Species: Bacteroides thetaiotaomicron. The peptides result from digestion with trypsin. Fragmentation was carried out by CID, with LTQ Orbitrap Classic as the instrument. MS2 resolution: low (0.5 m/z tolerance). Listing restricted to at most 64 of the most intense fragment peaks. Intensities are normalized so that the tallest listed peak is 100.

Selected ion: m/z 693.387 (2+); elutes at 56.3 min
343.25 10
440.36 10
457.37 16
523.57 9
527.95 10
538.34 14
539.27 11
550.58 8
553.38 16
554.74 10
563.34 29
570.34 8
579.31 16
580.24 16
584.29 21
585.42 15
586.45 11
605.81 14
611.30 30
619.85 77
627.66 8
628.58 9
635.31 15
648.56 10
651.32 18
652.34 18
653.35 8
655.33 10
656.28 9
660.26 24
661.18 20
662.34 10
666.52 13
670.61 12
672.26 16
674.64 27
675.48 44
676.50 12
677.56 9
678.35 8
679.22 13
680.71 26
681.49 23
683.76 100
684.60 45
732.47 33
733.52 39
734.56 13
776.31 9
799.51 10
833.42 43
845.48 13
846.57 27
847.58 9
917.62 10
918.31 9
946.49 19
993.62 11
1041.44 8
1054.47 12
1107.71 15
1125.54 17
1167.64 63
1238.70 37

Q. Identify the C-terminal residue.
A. E (glutamate).

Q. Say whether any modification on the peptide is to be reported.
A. No, there is none to report.

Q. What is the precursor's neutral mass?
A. 1384.759 Da, from (m/z − 1.00728) × 2.

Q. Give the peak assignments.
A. 776.31 is y7, 833.42 is y8, 946.49 is y9, 440.36 is b4, 553.38 is b5, 1167.64 is b11, 1238.70 is b12, 619.85 is b12++, 627.66 is y12-H2O++

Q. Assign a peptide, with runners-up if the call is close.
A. ILNVLGSDNKLAE
Probability correct: 99%
Other possibilities: none

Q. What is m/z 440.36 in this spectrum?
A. m/z 440.36 corresponds to b4, i.e. the first 4 residues (ILNV), charge 1+.

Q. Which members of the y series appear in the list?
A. y7, y8 and y9.

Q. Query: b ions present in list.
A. b4, b5, b11 and b12.